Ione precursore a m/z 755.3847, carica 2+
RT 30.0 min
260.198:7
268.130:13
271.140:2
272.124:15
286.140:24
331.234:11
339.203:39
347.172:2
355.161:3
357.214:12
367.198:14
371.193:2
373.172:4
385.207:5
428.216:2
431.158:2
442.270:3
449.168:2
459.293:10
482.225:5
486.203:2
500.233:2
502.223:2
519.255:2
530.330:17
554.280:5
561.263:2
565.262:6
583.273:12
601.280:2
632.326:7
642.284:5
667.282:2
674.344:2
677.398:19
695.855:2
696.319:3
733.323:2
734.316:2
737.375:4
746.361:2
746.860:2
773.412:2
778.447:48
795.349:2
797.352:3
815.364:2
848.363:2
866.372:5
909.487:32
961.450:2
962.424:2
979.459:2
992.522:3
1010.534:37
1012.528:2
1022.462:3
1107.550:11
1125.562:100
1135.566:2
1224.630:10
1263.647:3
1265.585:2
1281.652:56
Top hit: EVGVDTMTFAQALK (99%)
Error: +0.2 ppm
Share of listed intensity explained: 82%
Measured neutral mass: 1508.755 Da
Residues the ladder does not order: E1-V2, L13-K14
Matched peaks:
m/z 260.20: y(2)
m/z 331.23: y(3)
m/z 459.29: y(4)
m/z 530.33: y(5)
m/z 677.40: y(6)
m/z 778.45: y(7)
m/z 909.49: y(8)
m/z 1010.53: y(9)
m/z 1125.56: y(10)
m/z 1224.63: y(11)
m/z 1281.65: y(12)
m/z 286.14: b(3)
m/z 385.21: b(4)
m/z 500.23: b(5)
m/z 601.28: b(6)
m/z 442.27: y(4)-NH3
m/z 992.52: y(9)-H2O
m/z 1107.55: y(10)-H2O
m/z 554.28: y(10)-H2O 2+
m/z 1263.65: y(12)-H2O
m/z 632.33: y(12)-H2O 2+
m/z 268.13: b(3)-H2O
m/z 367.20: b(4)-H2O
m/z 482.23: b(5)-H2O
m/z 583.27: b(6)-H2O
m/z 815.36: b(8)-H2O
m/z 962.42: b(9)-H2O
m/z 357.21: a(4)
m/z 271.14: int AQA
m/z 272.12: int GVD
m/z 347.17: int FAQ
m/z 371.19: int VGVD
m/z 373.17: int GVDT
m/z 449.17: int DTMT

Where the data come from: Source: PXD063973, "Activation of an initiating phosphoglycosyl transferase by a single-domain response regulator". This sample is of Myxococcus xanthus DK 1622 origin. For digestion, trypsin was used. Instrument = Orbitrap Exploris 480; fragmentation = HCD.